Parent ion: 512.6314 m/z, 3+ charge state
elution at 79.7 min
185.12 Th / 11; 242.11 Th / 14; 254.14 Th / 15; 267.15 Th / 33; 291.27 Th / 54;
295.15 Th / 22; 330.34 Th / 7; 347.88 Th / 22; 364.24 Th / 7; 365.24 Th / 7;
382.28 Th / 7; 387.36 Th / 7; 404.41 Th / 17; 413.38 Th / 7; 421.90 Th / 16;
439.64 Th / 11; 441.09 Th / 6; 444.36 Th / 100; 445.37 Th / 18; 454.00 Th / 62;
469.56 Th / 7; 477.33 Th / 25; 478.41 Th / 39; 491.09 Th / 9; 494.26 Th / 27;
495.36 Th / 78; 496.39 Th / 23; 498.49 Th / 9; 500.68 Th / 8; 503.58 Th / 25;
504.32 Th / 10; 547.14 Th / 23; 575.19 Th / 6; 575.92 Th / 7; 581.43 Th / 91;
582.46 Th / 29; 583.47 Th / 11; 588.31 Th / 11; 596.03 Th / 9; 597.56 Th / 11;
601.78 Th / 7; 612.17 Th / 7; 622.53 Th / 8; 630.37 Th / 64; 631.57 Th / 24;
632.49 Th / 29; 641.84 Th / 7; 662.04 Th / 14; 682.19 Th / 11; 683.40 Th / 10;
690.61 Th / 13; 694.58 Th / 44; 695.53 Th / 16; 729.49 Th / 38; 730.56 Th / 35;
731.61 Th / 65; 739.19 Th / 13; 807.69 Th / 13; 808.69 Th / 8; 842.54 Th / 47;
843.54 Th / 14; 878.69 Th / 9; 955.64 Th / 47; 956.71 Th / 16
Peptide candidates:
  RPFNDVLLHGLVR, 99%
Modified residues: none; Chemical formula: C70H114N22O17; Calculated mass: 1534.8732 Da; Mass error: -0.6 ppm; Intensity explained: 59%; Bonds covered: 8 of 12; Organism: Staphylococcus aureus; Observed mass: 1534.872 Da; Residues the ladder does not order: F3-D5, L11-R13
Labelled peaks: [(254.14, "b2"), (291.27, "y5^2"), (347.88, "y6^2"), (365.24, "b6^2"), (387.36, "y3"), (404.41, "y7^2"), (421.90, "b7^2 or b11^3"), (444.36, "y4"), (445.37, "y4 13C"), (454.00, "y8^2"), (469.56, "b8-H2O^2"), (478.41, "b8^2"), (547.14, "b9^2"), (581.43, "y5"), (582.46, "y5 13C"), (630.37, "b5"), (631.57, "b5 13C"), (641.84, "y11^2"), (690.61, "y12^2"), (694.58, "y6"), (695.53, "y6 13C"), (729.49, "b6"), (807.69, "y7"), (808.69, "y7 13C"), (842.54, "b7"), (843.54, "b7 13C"), (955.64, "b8"), (956.71, "b8 13C")]

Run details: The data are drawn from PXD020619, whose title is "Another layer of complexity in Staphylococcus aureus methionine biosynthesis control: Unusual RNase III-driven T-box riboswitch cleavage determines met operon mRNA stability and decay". The biological material was derived from Staphylococcus aureus subsp. aureus str. Newman. Proteolysis was carried out with trypsin. Fragmented by CID. The fragment scans are low resolution (about ±0.5 m/z).